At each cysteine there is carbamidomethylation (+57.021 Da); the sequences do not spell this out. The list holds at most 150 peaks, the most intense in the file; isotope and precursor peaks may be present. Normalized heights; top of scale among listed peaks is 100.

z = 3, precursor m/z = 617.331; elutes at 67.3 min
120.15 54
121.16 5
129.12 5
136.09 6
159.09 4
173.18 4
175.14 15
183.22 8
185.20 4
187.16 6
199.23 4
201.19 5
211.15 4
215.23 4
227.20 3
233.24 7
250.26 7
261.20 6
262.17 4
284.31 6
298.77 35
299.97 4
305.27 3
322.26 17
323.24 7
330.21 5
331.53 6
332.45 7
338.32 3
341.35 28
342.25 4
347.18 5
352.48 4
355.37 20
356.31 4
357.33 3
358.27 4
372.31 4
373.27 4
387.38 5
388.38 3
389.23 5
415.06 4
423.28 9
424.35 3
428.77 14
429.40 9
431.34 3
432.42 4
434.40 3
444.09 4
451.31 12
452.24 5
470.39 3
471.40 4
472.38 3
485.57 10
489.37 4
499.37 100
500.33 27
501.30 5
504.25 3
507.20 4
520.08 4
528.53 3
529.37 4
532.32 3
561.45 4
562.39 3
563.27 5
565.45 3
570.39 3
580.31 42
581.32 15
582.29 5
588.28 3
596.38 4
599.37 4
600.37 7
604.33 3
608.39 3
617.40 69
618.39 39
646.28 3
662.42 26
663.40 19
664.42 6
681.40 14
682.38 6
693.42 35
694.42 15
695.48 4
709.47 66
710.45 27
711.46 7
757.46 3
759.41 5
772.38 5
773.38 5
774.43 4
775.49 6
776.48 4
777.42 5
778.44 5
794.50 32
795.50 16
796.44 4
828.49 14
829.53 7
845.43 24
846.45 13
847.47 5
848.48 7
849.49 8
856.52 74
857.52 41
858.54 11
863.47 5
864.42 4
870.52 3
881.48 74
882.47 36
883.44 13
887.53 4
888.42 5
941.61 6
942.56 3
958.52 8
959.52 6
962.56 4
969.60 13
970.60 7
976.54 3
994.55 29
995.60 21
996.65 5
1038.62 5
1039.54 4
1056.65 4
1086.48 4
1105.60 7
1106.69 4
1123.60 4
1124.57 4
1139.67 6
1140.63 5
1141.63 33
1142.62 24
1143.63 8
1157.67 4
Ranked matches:
  DRINPLFLSTIEEFR (confident, 99%)
Modified residues: none
Theoretical neutral mass: 1848.9734 Da
Backbone bonds with an ion: 11 of 14
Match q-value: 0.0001
Fragment assignments: 175.14 = y1, 322.26 = y2, 451.31 = y3, 580.31 = y4, 693.42 = y5, 794.50 = y6, 881.48 = y7, 994.55 = y8, 1141.63 = y9, 499.37 = b4, 596.38 = b5, 298.77 = b5++, 709.47 = b6, 355.37 = b6++, 856.52 = b7, 428.77 = b7++, 969.60 = b8, 485.57 = b8++, 1056.65 = b9, 1157.67 = b10, 120.15 = imm(F), 452.24 = y3 iso1, 500.33 = b4 iso1, 581.32 = y4 iso1, 694.42 = y5 iso1, 710.45 = b6 iso1, 795.50 = y6 iso1, 857.52 = b7 iso1, 882.47 = y7 iso1, 970.60 = b8 iso1, 995.60 = y8 iso1, 1142.62 = y9 iso1

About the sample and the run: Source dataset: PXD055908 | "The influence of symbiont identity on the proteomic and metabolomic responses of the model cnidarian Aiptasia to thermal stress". Sample origin: Exaiptasia diaphana. Sample details: material: host tissue fraction (symbionts removed). Enzyme: trypsin. Acquired on Orbitrap Fusion Lumos with HCD. MS2 resolution: low (0.5 m/z tolerance).